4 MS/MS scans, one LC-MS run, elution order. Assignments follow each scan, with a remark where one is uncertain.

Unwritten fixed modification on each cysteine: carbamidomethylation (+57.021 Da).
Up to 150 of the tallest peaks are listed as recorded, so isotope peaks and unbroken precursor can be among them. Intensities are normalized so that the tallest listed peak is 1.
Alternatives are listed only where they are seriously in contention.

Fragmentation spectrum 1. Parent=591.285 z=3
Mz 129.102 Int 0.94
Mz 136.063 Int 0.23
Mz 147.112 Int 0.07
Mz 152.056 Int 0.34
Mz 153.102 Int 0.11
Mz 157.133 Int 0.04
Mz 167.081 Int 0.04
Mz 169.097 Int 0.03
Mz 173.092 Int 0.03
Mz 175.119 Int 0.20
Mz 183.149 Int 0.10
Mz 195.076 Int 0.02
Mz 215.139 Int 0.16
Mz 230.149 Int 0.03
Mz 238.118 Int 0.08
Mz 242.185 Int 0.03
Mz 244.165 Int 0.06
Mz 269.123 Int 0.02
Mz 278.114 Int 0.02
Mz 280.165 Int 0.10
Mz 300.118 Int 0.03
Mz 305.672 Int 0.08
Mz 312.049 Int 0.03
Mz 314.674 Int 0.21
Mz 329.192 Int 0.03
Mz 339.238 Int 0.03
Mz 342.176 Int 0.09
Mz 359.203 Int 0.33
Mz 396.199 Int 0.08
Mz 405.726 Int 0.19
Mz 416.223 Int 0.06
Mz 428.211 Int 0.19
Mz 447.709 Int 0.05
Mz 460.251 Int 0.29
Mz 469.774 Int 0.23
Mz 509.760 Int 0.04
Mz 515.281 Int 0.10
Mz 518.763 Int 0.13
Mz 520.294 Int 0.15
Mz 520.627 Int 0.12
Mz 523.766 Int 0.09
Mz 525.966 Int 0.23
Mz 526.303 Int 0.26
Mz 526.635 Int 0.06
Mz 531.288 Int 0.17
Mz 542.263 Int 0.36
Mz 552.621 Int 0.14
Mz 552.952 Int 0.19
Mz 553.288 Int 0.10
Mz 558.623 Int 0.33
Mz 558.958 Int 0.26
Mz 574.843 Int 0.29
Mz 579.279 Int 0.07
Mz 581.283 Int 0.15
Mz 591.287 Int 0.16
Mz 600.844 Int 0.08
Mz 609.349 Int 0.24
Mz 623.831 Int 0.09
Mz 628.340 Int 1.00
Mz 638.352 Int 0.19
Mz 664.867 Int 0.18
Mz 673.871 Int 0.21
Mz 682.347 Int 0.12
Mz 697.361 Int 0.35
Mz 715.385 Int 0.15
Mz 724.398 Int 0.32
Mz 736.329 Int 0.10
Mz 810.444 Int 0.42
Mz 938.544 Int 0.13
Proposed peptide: KTES[+79.9663]PIKLS[+79.9663]PATPSR 95%
Mods: phosphorylation on S4 and phosphorylation on S9 | Matched intensity: 49% | Backbone bonds with an ion: 8 of 14 | Organism: Homo sapiens | Measured neutral mass: 1770.833 Da
What each peak is:
169.10 → int(PA)
173.09 → int(AT)
175.12 → y1
230.15 → b2
242.19 → int(IK)
305.67 → y6-H2O 2+
314.67 → y6 2+
339.24 → int(PIK)
342.18 → y3-NH3
359.20 → y3
405.73 → y8-H3PO4 2+
428.21 → b4-H3PO4
460.25 → y4
469.77 → y9-H3PO4 2+
509.76 → y9-H2O 2+
518.76 → y9 2+
523.77 → b9-H3PO4 2+
531.29 → y5
558.62 → parent-H3PO4 3+
558.96 → parent-H3PO4 3+ 13C
574.84 → y11-H3PO4 2+
591.29 → parent 3+
623.83 → y11 2+
628.34 → y6
638.35 → b6-H3PO4
697.36 → y7-H3PO4
736.33 → b6
810.44 → y8-H3PO4
938.54 → y9-H3PO4

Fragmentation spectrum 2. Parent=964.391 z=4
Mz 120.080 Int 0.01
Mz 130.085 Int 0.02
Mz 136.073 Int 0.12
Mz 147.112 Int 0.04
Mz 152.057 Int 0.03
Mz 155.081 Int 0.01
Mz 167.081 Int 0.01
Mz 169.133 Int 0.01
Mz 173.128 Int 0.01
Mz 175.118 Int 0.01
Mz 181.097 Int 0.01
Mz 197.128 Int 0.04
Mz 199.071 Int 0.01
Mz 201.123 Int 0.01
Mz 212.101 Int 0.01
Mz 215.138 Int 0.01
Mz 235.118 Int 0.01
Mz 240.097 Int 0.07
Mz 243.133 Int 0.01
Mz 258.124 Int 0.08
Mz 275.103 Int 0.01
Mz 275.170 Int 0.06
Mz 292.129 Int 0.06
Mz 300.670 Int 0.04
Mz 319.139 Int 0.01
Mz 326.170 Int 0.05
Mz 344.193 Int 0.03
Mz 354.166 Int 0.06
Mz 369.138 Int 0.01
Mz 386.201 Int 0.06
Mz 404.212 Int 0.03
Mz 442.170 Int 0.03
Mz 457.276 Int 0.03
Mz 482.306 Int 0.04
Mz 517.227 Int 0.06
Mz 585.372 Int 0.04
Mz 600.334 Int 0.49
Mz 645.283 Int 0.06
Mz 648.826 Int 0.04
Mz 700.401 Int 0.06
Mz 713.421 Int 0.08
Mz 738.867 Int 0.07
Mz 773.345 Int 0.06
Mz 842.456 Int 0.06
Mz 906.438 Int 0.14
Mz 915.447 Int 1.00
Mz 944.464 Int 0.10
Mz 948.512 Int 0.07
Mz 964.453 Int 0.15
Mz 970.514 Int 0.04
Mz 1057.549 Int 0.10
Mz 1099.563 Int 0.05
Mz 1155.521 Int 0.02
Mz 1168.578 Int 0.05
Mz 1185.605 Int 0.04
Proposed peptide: NGFPHPEPDCNPS[+79.9663]EAASEESNS[+79.9663]EIEQEIPVEQK 15% / NGFPHPEPDCNPS[+79.9663]EAAS[+79.9663]EESNSEIEQEIPVEQK 15% / NGFPHPEPDCNPS[+79.9663]EAASEES[+79.9663]NSEIEQEIPVEQK 15% / NGFPHPEPDCNPSEAAS[+79.9663]EESNS[+79.9663]EIEQEIPVEQK 15%
The site of the modification is ambiguous.
Measured neutral mass: 3853.535 Da
What each peak is under the best match:
120.08 → immonium F
130.09 → y1-NH3
147.11 → y1
275.17 → y2
300.67 → y5 2+
319.14 → b3
326.17 → int(PVE)
386.20 → y3-H2O
404.21 → y3
600.33 → y5
713.42 → y6
842.46 → y7
970.51 → y8
1099.56 → y9

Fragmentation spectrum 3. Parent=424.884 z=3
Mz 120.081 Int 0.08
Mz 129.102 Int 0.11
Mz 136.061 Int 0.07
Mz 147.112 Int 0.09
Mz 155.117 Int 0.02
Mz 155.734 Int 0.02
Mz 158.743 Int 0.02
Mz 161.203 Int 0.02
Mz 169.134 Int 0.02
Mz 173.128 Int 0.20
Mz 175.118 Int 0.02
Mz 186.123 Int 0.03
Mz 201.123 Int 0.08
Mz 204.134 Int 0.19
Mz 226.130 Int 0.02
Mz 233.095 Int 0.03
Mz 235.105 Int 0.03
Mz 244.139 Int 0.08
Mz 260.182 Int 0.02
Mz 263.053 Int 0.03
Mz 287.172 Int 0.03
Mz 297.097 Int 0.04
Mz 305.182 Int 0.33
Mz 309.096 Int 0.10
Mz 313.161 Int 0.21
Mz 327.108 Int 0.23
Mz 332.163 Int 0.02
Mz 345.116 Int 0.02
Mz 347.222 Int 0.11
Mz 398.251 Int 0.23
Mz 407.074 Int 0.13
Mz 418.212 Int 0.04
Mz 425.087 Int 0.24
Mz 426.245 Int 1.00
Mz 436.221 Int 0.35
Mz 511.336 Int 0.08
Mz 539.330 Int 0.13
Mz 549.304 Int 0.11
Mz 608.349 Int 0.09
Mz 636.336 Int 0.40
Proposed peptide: RSS[+79.9663]LLSLMTGK 85% / RS[+79.9663]SLLSLMTGK 10%
The site of the modification is ambiguous.
Mods: phosphorylation on S3 | Matched intensity: 48% | Backbone bonds with an ion: 7 of 10 | Organism: Homo sapiens | Measured neutral mass: 1271.630 Da
What each peak is under the best match:
129.10 → y1-H2O
147.11 → y1
173.13 → int(LS-CO)
186.12 → y2-H2O
201.12 → int(LS)
204.13 → y2
226.13 → b2-H2O
233.10 → int(MT)
244.14 → b2
287.17 → y3-H2O
305.18 → y3
313.16 → b3-H3PO4
332.16 → int(SLM)
418.21 → y4-H2O
436.22 → y4
539.33 → b5-H3PO4
549.30 → y5
636.34 → y6

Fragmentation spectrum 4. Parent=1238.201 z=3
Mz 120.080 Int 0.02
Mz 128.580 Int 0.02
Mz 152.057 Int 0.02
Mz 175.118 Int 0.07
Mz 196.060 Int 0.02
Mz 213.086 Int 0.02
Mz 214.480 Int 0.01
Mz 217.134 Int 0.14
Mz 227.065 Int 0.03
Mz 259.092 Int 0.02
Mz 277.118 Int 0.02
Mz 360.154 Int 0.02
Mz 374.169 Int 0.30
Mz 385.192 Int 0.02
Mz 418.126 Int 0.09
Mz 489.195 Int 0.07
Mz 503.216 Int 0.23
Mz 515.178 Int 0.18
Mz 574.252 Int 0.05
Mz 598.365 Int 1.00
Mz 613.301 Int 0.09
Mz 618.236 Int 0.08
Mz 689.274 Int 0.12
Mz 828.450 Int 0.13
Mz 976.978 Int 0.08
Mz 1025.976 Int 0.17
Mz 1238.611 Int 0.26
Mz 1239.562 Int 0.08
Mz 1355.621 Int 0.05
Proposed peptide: [+42.0106]-MEDPFEEADQPTTEPGMVLDSVEAGDTT[+79.9663]PPTKR 40% / [+42.0106]-MEDPFEEADQPTTEPGMVLDS[+79.9663]VEAGDTTPPTKR 15% / [+42.0106]-MEDPFEEADQPTTEPGMVLDSVEAGDT[+79.9663]TPPTKR 5%
The site of the modification is ambiguous.
Measured neutral mass: 3711.581 Da
What each peak is under the best match:
120.08 → immonium F
175.12 → y1
213.09 → int(DP)
259.09 → int(EE)
277.12 → int(FE)
360.15 → int(DPF)
374.17 → int(PFE)
385.19 → int(PGMV)
418.13 → b3
489.20 → int(EDPF)
503.22 → int(PFEE)
515.18 → b4
574.25 → int(PFEEA)
598.37 → y5
613.30 → int(PGMVLD)
689.27 → int(PFEEAD)
1025.98 → y19 2+

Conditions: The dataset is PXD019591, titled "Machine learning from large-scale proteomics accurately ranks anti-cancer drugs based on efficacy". Sample organism: Homo sapiens. Proteomic and phosphoproteomic profiling of a panel of AML, esophageal and hepatocellular carcinoma cell lines, each grown in three independent cultures, to train a machine learning model that ranks anti-cancer drugs by efficacy. Runs are basal profiles without drug treatment. Sample details: material: cancer cell line. The peptides result from digestion with trypsin. The mass spectrometer was Q Exactive Plus.